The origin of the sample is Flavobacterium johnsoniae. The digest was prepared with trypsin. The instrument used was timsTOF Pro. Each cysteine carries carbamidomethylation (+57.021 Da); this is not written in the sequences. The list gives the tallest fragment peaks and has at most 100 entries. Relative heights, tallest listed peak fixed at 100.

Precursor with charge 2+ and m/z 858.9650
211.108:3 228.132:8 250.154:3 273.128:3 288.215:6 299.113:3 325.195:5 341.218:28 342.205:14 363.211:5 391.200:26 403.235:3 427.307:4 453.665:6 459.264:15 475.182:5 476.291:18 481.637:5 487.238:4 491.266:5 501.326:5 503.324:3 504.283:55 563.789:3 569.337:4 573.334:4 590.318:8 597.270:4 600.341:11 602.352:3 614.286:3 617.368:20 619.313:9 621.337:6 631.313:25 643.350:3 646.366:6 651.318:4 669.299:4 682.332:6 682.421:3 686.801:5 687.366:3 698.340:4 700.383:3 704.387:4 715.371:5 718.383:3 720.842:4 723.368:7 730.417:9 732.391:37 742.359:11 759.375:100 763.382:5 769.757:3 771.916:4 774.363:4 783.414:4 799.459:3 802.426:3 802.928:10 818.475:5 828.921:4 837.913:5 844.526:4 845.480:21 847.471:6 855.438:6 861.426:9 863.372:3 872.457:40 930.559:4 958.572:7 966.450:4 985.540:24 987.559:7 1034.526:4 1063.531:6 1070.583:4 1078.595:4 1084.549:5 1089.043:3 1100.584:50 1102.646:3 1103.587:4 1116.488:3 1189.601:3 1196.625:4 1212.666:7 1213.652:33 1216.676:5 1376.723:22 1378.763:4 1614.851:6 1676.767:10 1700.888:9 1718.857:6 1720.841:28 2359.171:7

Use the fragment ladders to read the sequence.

Precursor neutral mass is 1715.915 Da (m/z 858.9650, charge state 2+).

From the C-terminus, the y series, with water plus one proton (19.018) as its origin:
y ion 403.235: +384.217 = residues left unassigned
y ion 631.313: +228.078 = a gap that could be M + P, or N + N
y ion 759.375: +128.062 = Q
y ion 872.457: +113.082 = L/I
y ion 985.540: +113.083 = L/I
y ion 1100.584: +115.044 = D
y ion 1213.652: +113.068 = L/I
y ion 1376.723: +163.071 = Y
Step from the final y ion to the whole peptide (MH+): 340.20 = residues left unassigned

Take a proton (1.007) as the start and read the b series from the N-terminus:
b2 228.132: +227.125 = a gap that could be A + R, or L/I + N, or Q + V
b3 341.218: +113.086 = L/I
b4 504.283: +163.065 = Y
b5 617.368: +113.085 = L/I
b6 732.391: +115.023 = D
b7 845.480: +113.089 = L/I
b8 958.572: +113.092 = L/I

Together the steps give [227.125]LYLDLLQ[228.078][384.217], with each open stretch written as its mass. L is written for L/I.

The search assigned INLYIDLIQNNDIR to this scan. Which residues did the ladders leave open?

227.125 = IN (calculated 227.127)
228.078 = NN (calculated 228.086)
384.217 = DIR (calculated 384.212)
The peptide's calculated mass is 1715.921 Da.

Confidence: almost certain, 99%
Marked peaks:
759.375,y6
504.283,b4
1100.584,y9
872.457,y7
732.391,b6
1213.652,y10
341.218,b3
391.200,internal-NLY
631.313,y5
985.540,y8
1376.723,y11
845.480,b7
617.368,b5
342.205,internal-IDL
742.359,y6-NH3
600.341,b5-NH3
228.132,b2
958.572,b8
855.438,y7-NH3
715.371,b6-NH3
1196.625,y10-NH3
614.286,y5-NH3
211.108,b2-NH3
802.426,y13²⁺
403.235,y3